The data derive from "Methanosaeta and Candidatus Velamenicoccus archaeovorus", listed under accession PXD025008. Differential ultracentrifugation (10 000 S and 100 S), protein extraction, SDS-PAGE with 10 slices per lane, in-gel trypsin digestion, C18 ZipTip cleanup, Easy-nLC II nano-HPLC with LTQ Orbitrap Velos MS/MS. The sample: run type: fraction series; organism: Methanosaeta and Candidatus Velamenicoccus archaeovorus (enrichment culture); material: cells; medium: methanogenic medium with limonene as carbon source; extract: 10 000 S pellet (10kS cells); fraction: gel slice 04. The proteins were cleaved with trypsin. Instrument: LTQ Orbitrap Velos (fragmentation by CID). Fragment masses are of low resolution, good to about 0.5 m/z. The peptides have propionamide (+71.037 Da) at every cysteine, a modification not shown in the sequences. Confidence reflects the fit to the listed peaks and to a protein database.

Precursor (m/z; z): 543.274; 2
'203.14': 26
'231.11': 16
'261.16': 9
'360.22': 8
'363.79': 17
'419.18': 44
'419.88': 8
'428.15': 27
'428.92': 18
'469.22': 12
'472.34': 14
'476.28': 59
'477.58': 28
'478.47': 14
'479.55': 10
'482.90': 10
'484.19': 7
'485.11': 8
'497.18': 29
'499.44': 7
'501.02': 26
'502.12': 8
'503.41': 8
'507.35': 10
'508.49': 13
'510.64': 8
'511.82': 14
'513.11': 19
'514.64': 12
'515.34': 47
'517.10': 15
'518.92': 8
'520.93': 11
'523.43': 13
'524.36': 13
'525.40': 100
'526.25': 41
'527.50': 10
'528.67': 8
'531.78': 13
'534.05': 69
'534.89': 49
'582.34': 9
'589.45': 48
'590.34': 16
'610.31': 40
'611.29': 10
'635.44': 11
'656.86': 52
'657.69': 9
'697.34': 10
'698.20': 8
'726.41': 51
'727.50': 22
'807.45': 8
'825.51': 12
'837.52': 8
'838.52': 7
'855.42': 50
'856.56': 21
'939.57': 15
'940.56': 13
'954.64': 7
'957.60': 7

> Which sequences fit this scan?
MVEHLSQNK (almost certain)

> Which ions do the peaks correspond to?
y2: 261.16
y4: 476.28
y5: 589.45
y6: 726.41
y6++: 363.79
y7: 855.42
y8: 954.64
b2: 231.11
b3: 360.22
b4: 497.18
b5: 610.31
b6: 697.34
b7: 825.51
b8: 939.57
b7-H2O: 807.45
a2: 203.14
a5: 582.34
parent-H2O++: 534.05
y5 isotope: 590.34
b5 isotope: 611.29
y6 isotope: 727.50
y7 isotope: 856.56

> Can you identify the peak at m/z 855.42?
Peak m/z 855.42 -> y7: the last 7 residues (EHLSQNK), charge 1+.